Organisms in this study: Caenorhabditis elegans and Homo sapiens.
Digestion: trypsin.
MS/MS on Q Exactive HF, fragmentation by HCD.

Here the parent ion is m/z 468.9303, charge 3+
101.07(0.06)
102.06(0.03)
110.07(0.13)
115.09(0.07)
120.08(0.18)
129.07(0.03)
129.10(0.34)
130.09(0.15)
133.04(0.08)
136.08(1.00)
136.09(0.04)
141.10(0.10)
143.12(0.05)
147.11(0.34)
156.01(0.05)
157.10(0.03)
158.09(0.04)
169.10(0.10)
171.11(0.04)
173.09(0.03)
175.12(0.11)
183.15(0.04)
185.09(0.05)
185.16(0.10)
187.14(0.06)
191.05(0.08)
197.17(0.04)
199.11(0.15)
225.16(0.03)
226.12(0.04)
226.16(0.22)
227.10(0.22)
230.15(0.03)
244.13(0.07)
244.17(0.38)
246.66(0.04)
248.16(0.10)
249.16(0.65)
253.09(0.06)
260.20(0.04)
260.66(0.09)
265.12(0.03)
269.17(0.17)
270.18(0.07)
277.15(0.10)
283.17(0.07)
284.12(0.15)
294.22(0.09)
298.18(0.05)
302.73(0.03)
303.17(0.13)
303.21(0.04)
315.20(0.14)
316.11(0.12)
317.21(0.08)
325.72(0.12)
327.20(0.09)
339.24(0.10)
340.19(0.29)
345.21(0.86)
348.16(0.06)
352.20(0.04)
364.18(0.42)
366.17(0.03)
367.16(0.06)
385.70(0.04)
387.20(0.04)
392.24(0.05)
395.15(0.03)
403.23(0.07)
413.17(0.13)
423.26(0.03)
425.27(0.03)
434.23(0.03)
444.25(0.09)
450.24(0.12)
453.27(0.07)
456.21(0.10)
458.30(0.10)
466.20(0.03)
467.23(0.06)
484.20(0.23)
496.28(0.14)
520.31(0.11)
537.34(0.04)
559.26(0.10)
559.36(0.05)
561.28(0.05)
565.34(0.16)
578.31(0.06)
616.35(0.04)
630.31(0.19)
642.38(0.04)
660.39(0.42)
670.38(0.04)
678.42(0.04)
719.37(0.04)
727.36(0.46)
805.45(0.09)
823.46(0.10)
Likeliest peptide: PKPELLPADEAPK
Certainty: 0.99
Next best: none
Matched intensity: 34%
From protein: Inactive angiotensin-converting enzyme-related protein (acn-1, Q18581)
Measured neutral mass: 1403.769 Da
Ion assignments: 102.06 imm(E), 129.10 y1-H2O, 130.09 y1-NH3, 147.11 y1, 226.16 b2, 244.17 y2, 283.17 b5++, 284.12 int(PAD), 298.18 y3-NH3, 315.20 y3, 316.11 int(ADE), 340.19 int(PEL), 364.18 y7++, 413.17 int(PADE), 444.25 y4, 453.27 int(PELL), 484.20 int(PADEA), 537.34 a5, 565.34 b5, 630.31 y6, 678.42 b6, 727.36 y7